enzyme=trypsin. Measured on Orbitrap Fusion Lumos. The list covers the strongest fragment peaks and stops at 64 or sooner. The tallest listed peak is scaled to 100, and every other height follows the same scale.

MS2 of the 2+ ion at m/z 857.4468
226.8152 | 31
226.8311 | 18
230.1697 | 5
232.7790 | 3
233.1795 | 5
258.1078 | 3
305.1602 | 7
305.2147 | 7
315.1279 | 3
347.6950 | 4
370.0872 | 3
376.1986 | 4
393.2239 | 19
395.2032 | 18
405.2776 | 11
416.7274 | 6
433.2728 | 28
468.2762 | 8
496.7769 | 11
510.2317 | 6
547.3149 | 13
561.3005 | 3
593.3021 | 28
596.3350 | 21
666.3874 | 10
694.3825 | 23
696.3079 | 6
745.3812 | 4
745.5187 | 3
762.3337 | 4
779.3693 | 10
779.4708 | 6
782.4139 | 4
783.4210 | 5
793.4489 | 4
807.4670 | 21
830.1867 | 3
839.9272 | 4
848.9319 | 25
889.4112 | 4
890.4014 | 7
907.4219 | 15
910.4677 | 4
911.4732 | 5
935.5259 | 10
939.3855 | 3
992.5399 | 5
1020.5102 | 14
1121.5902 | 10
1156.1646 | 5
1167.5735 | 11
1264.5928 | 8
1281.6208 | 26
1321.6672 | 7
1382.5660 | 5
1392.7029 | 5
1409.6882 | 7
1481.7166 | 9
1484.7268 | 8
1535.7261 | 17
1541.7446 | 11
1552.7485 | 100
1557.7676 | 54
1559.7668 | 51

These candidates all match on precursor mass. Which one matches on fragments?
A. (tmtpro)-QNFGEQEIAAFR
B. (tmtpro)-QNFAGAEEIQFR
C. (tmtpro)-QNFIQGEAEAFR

C

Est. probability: 99%
Peaks accounted for: 393.22: y3; 593.30: y5; 779.37: y7; 907.42: y8; 1020.51: y9; 1167.57: y10; 1281.62: y11; 433.27: b1; 547.31: b2; 694.38: b3; 807.47: b4; 935.53: b5; 992.54: b6; 1121.59: b7; 1321.67: b9; 1392.70: b10; 305.16: y2-NH3; 376.20: y3-NH3; 762.33: y7-NH3; 889.41: y8-H2O; 890.40: y8-NH3; 1264.59: y11-NH3; 405.28: a1; 666.39: a3; 779.47: a4; 848.93: prec-NH3++; 258.11: int GEA; 315.13: int QGE; 305.21: cleaved tag
Probably mixed in: (tmtpro)-YQWQNYGAANENEWDGYR [z=3] - 395.20: y3; 510.23: y4; 596.34: b2; 696.31: y5; 782.41: b3; 910.47: b4